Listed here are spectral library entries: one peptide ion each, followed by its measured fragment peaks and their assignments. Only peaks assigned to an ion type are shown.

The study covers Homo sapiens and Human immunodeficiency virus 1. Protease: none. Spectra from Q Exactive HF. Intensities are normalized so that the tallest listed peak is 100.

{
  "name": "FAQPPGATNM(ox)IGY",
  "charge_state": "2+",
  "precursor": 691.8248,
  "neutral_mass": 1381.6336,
  "mz": [101.071, 120.081, 136.076, 171.113, 182.081, 191.118, 219.113, 239.102, 252.134, 262.085, 323.171, 347.171, 363.133, 669.335, 770.385, 884.423, 939.420, 972.478, 1031.461, 1036.476],
  "I": [100, 98, 90, 9, 81, 26, 35, 47, 8, 8, 7, 52, 7, 12, 16, 8, 8, 30, 29, 47],
  "label": ["imm Q", "imm F", "imm Y", "internal-IG", "y1", "a2", "b2", "y2", "internal-PPG", "internal-NM(ox)", "internal-QPP", "b3", "internal-TNM(ox)", "b7", "b8", "b9", "y9", "y10-64", "b10", "y10"]
}
ID confidence: 99%